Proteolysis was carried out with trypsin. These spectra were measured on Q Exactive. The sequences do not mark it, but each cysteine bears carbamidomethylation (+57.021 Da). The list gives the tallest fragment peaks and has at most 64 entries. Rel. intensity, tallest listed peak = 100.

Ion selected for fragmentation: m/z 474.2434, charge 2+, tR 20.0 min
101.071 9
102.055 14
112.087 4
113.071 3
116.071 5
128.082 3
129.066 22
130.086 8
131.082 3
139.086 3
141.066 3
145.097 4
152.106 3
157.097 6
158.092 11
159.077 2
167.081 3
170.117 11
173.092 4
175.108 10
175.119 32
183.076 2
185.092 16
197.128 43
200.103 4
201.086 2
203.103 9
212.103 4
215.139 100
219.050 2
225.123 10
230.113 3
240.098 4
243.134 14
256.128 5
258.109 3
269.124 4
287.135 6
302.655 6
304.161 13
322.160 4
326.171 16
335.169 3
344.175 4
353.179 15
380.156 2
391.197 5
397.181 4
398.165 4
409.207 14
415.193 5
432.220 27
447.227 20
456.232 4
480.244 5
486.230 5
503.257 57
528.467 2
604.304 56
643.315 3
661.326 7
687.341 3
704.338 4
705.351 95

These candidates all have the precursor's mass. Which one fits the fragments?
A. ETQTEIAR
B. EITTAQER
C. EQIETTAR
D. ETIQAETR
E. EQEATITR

EITTAQER, listed as B. The matched b and y ions number 1 for A, 9 for B, 2 for C, 4 for D and 2 for E.

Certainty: very strong
Annotation: 101.071 (imm Q) | 102.055 (a1) | 112.087 (imm R-NH3) | 145.097 (TA-CO internal) | 158.092 (y1-NH3) | 173.092 (TA internal) | 175.108 (TT-CO internal) | 175.119 (y1) | 185.092 (TT-H2O internal) | 200.103 (AQ internal) | 203.103 (TT internal) | 215.139 (a2) | 225.123 (b2-H2O) | 230.113 (QE-CO internal) | 240.098 (QE-H2O internal) | 243.134 (b2) | 258.109 (QE internal) | 287.135 (y2-NH3) | 302.655 (y5++) | 304.161 (y2) | 326.171 (b3-H2O) | 353.179 (y6++) | 415.193 (y3-NH3) | 432.220 (y3) | 486.230 (y4-NH3) | 503.257 (y4) | 604.304 (y5) | 687.341 (y6-H2O) | 705.351 (y6)